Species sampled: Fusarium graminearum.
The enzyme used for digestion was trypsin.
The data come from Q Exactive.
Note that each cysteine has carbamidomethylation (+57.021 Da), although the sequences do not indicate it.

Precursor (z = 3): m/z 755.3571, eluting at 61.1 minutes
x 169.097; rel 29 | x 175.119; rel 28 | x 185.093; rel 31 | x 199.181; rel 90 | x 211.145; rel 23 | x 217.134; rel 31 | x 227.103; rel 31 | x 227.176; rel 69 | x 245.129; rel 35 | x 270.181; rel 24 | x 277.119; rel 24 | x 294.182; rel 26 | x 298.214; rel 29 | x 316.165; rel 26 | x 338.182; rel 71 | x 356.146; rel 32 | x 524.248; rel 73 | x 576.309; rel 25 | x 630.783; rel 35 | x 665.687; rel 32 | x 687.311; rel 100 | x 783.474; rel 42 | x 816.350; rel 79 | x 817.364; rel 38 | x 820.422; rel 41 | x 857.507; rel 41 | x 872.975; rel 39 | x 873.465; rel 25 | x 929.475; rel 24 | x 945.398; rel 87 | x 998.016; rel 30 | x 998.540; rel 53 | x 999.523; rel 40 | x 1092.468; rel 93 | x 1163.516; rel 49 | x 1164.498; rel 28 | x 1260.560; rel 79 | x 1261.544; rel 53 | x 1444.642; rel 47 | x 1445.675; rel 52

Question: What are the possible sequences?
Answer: LLAYDPFPSPAFEEYGEYR (confidence 0.99)

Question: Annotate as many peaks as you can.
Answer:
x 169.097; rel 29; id PA internal | x 175.119; rel 28; id y1 | x 185.093; rel 31; id PS internal | x 199.181; rel 90; id a2 | x 211.145; rel 23; id ? | x 217.134; rel 31; id PF-CO internal | x 227.103; rel 31; id ? | x 227.176; rel 69; id b2 | x 245.129; rel 35; id PF internal | x 270.181; rel 24; id ? | x 277.119; rel 24; id FE internal | x 294.182; rel 26; id ? | x 298.214; rel 29; id b3 | x 316.165; rel 26; id PAF internal | x 338.182; rel 71; id y2 | x 356.146; rel 32; id ? | x 524.248; rel 73; id y4 | x 576.309; rel 25; id b5 | x 630.783; rel 35; id y10++ | x 665.687; rel 32; id ? | x 687.311; rel 100; id y5 | x 783.474; rel 42; id ? | x 816.350; rel 79; id y6 | x 817.364; rel 38; id ? | x 820.422; rel 41; id b7 | x 857.507; rel 41; id ? | x 872.975; rel 39; id ? | x 873.465; rel 25; id ? | x 929.475; rel 24; id ? | x 945.398; rel 87; id y7 | x 998.016; rel 30; id ? | x 998.540; rel 53; id ? | x 999.523; rel 40; id ? | x 1092.468; rel 93; id y8 | x 1163.516; rel 49; id y9 | x 1164.498; rel 28; id ? | x 1260.560; rel 79; id y10 | x 1261.544; rel 53; id ? | x 1444.642; rel 47; id y12 | x 1445.675; rel 52; id ?